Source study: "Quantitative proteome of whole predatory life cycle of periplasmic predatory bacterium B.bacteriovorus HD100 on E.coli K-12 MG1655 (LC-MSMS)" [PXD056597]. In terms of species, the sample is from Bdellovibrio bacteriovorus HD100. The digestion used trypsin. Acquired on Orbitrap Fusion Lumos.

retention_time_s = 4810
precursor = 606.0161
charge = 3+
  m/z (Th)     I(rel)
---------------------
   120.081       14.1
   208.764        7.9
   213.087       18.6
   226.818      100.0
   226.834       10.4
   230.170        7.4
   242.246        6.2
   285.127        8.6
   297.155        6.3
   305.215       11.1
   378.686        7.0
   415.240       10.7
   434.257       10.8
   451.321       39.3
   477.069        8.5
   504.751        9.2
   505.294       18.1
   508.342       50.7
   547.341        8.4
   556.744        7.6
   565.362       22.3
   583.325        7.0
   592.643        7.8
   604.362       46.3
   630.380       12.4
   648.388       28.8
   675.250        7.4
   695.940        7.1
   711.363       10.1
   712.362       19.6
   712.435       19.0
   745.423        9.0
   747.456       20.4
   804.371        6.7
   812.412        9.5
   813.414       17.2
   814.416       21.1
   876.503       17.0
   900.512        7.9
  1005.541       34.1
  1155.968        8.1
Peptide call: [+304.2071]-ELTVEEVFNK[+304.2071]
Reliability: 99%
Also possible: none
PTMs: a TMTpro tag on the N-terminus and a TMTpro tag on K10
Elemental formula: C70[13C]14H136N14[15N]4O25
Mass error: -0.6 ppm
Share of listed intensity explained: 34%
Bond coverage: 9 of 9
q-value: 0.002
Protein: Mg2+ and Co2+ transporter (corB, Q6MP82)
Location: 210-219
Residues whose order the peaks leave open: none
Fragment assignments:
451.321	y1
1005.541	b6
648.388	b3
565.362	y2
747.456	b4
712.435	y3
876.503	b5
120.081	imm. F
630.380	b3-H2O
305.215	tag ion
434.257	b1
547.341	b2